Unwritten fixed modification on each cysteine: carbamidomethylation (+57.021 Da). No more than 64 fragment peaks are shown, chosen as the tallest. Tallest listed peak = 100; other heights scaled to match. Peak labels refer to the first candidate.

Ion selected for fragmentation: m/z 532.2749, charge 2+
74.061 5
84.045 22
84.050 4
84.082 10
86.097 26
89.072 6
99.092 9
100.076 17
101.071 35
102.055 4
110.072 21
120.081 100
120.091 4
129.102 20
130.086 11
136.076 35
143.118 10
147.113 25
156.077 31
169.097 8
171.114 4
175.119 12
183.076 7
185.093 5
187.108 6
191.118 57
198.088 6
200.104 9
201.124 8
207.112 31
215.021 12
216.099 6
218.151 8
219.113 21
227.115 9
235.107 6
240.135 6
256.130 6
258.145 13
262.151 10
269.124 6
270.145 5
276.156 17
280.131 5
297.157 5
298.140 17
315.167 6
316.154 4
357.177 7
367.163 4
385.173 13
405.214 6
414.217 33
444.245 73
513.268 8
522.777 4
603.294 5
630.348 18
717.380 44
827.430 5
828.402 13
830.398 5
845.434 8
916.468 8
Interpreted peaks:
- y1, 147.113
- y2, 276.156
- y4, 444.245
- y6, 630.348
- y7, 717.380
- y8, 845.434
- y9, 916.468
- b2, 219.113
- y1-H2O, 129.102
- y1-NH3, 130.086
- y2-H2O, 258.145
- y5-H2O, 513.268
- y8-H2O, 827.430
- y8-NH3, 828.402
- y8-H2O²⁺, 414.217
- a2, 191.118
- internal-PA, 169.097
- internal-SP, 185.093
- internal-SV, 187.108
- internal-QS-H2O, 198.088
- internal-AQ, 200.104
- internal-QS, 216.099
- internal-SPA, 256.130
- internal-PAE-H2O, 280.131
- internal-QSV-H2O, 297.157
- internal-PAE, 298.140
- internal-QSV, 315.167
- internal-SPAE, 385.173
- immonium E-H2O, 84.045
- immonium K-NH3, 84.082
- immonium Q, 101.071
- immonium E, 102.055
- immonium F, 120.081
Interpretation: FAQSVSPAEK (almost certain)
PTMs: none; Elemental formula: C47H74N12O16; Precursor mass error: +0.6 ppm; Matched intensity: 66%; Bonds covered: 7 of 9; Precursor neutral mass: 1062.535 Da; Cleavage: one end was not made by the enzyme

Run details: The study's record names Bos taurus and Mus musculus. Sample details: material: retina serial section; section number: 4. Digested with trypsin. The spectra come from Q Exactive HF, and fragmentation was by HCD.